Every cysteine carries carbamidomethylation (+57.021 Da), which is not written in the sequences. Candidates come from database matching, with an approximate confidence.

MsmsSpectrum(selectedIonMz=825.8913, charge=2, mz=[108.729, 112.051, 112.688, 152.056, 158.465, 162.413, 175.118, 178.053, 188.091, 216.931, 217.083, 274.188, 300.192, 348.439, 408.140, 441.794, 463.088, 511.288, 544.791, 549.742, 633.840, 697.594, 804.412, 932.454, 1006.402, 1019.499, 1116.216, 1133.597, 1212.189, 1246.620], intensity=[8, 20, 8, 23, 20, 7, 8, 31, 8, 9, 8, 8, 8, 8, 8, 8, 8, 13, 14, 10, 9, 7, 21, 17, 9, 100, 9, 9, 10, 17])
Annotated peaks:
ion	m/z
y1	175.118
y2	274.188
y7	804.412
y8	932.454
y9	1019.499
y11	1246.620
b2	217.083
Candidate sequences:
- TDSTNLSQDAVNMVR (high)
Mass error: +0.1 ppm
Intensity explained: 41%
Protein match: DNA topoisomerase 1 (topA, P06612)
Protein positions: 322-336
Observed mass: 1649.768 Da
Order taken from the database: T1-D2, S3-T4, N5-L6, D9-M13

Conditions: Taxon: Escherichia coli. The sample: strain: chi1488 (minicell-producing); material: minicells (cell poles); extract: anti-GFP pull-down of MS2-GFP-bound RNA, on-bead tryptic digest. enzyme=trypsin. Measured on Q Exactive Plus. Multiply charged fragments may be listed at their singly charged m/z, since the data were charge-deconvoluted.